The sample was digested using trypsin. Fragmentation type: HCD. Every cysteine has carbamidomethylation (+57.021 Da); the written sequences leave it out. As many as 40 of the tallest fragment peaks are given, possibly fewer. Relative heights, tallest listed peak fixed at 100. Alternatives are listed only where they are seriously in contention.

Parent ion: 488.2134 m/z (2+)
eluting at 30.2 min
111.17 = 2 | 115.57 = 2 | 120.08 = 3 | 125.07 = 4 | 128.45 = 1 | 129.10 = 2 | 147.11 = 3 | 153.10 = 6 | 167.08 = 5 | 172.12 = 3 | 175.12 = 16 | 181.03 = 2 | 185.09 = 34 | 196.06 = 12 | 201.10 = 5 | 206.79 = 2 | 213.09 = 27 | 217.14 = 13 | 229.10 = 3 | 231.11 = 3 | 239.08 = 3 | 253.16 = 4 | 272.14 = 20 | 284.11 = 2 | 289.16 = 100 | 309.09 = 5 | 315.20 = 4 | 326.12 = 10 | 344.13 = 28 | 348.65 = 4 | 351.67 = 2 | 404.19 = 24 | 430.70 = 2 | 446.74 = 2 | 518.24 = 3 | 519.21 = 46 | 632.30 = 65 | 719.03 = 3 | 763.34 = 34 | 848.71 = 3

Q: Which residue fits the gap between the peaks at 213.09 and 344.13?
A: With a residue mass of 131.04, methionine (M) matches the gap of 131.04.

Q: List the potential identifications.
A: DPMIDN[Deamidated]NR
Probability: 99%
Could also be: none found

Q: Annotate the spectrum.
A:
| m/z | ion |
|---|---|
| 289.16 | y2 |
| 632.30 | y5 |
| 519.21 | y4 |
| 763.34 | y6 |
| 185.09 | a2 |
| 344.13 | b3 |
| 213.09 | b2 |
| 404.19 | y3 |
| 272.14 | y2-NH3 |
| 175.12 | y1 |
| 326.12 | b3-H2O |
| 201.10 | internal PM-CO |
| 229.10 | internal PM |
| 430.70 | y7++ |

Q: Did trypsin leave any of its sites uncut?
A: Zero.

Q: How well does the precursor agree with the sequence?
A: The m/z should be 488.2136 in theory, so the error is -0.5 ppm.

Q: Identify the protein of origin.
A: Protein arginine N-methyltransferase 5 (PRMT5, O14744), residues 527 to 534.

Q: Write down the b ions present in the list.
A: b2 and b3.